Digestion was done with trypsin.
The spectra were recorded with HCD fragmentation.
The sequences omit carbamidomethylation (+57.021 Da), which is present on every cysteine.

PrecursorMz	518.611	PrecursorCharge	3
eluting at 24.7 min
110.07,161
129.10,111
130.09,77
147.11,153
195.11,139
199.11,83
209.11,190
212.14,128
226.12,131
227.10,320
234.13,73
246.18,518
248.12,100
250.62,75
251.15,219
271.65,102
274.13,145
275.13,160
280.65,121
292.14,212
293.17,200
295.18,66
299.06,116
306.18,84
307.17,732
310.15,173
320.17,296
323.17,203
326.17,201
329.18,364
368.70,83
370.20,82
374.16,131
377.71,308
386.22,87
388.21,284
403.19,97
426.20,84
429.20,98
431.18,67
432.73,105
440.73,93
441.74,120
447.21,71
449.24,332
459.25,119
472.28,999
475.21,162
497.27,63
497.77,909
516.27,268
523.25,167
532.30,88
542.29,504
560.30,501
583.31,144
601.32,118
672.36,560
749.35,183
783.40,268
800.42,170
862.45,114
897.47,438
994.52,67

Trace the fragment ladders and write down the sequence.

For the precursor at m/z 518.611 in charge state 3+, the neutral mass is 1552.811 Da.

The y series goes from the C-terminus, and its starting value is water plus a proton (19.018):
y1 147.11: +128.09 = K
y2 246.18: +99.07 = V
y4 472.28: +226.10 = possibly E + P
y5 601.32: +129.04 = tentatively E
y6 672.36: +71.04 = A
y7 800.42: +128.06 = Q
y8 897.47: +97.05 = P
y9 994.52: +97.05 = P
Mass difference, last y ion to MH+: 559.30 = a stretch that the mass alone does not identify

b series, N-terminal residue first, counted from a proton (1.007):
b2 251.15: +250.14 = possibly H + L/I
b3 388.21: +137.06 = H
b4 459.25: +71.04 = A
b5 560.30: +101.05 = T

Sequence with mass gaps: [250.14 Da]HATPPQA[129.04 Da][226.10 Da]VK.

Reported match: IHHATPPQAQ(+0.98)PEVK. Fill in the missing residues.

250.14 = IH (calculated 250.143)
129.04 = Q(+0.98) (calculated 129.043)
226.10 = PE (calculated 226.095)
Its calculated mass is 1552.800 Da, and the precursor gives 1552.811.

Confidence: 0.99
Peaks accounted for: 110.07 -> immonium H; 129.10 -> y1-H2O+; 130.09 -> y1-NH3+; 147.11 -> y1+; 195.11 -> internal PP; 199.11 -> internal TP; 209.11 -> internal HA; 226.12 -> internal PQ; 227.10 -> internal Q(+0.98)P; 246.18 -> y2+; 251.15 -> b2+; 271.65 -> b5-H2O++; 275.13 -> internal HH; 280.65 -> b5++; 292.14 -> internal HAT-H2O; 310.15 -> internal HAT; 320.17 -> b6-H2O++; 323.17 -> internal PPQ; 326.17 -> internal PEV; 329.18 -> b6++; 368.70 -> b7-H2O++; 370.20 -> b3-H2O+; 377.71 -> b7++; 388.21 -> b3+; 426.20 -> internal PQAQ(+0.98); 432.73 -> b8-H2O++; 440.73 -> y8-NH3++; 441.74 -> b8++; 447.21 -> internal HHAT; 449.24 -> y8++; 459.25 -> b4+; 472.28 -> y4+; 497.77 -> y9++; 523.25 -> internal PPQAQ(+0.98); 532.30 -> a5+; 542.29 -> b5-H2O+; 560.30 -> b5+; 583.31 -> y5-H2O+; 601.32 -> y5+; 672.36 -> y6+; 783.40 -> y7-NH3+; 800.42 -> y7+; 897.47 -> y8+; 994.52 -> y9+